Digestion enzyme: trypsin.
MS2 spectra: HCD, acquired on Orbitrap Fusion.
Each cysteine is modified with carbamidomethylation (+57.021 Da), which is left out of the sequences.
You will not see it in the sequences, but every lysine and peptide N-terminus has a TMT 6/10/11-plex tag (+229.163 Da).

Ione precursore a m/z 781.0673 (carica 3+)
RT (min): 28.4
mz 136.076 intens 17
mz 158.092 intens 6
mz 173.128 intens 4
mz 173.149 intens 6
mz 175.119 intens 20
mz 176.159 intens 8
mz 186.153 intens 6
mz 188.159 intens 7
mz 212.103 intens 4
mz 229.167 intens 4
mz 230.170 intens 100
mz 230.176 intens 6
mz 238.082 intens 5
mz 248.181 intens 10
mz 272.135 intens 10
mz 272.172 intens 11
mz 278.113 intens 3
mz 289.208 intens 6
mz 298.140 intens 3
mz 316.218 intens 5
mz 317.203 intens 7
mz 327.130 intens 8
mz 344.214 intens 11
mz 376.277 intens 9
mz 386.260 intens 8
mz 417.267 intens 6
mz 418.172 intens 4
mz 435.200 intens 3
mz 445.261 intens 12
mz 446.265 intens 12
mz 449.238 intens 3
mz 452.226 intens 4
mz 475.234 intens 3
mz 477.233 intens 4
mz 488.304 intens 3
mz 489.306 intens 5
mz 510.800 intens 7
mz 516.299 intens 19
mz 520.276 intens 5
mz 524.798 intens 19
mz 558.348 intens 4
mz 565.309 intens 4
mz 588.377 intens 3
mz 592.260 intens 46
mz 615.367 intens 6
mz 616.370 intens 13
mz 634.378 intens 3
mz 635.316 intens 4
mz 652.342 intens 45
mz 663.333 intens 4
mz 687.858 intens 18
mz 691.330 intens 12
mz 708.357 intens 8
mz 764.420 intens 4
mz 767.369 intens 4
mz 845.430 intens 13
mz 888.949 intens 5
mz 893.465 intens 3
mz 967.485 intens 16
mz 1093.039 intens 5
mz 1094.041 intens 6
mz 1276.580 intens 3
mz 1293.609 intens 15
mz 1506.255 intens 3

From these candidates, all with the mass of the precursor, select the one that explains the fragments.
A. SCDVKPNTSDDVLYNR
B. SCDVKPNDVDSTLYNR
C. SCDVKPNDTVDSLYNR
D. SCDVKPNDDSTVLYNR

Option C. How many b and y ions match? 10 for A, 12 for B, 15 for C and 12 for D.

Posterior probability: 99%
Peak labels: 175.119 -> y(1); 452.226 -> y(3); 565.309 -> y(4); 652.342 -> y(5); 767.369 -> y(6); 967.485 -> y(8); 1293.609 -> y(11); 317.203 -> b(1); 477.233 -> b(2); 592.260 -> b(3); 691.330 -> b(4); 524.798 -> b(5)++; 687.858 -> b(8)++; 845.430 -> b(11)++; 888.949 -> b(12)++; 158.092 -> y(1)-NH3; 272.135 -> y(2)-NH3; 435.200 -> y(3)-NH3; 635.316 -> y(5)-NH3; 1276.580 -> y(11)-NH3; 289.208 -> a(1); 449.238 -> a(2); 663.333 -> a(4); 212.103 -> PN internal; 278.113 -> YN internal; 327.130 -> PND internal; 136.076 -> imm Y; 230.170 -> tag ion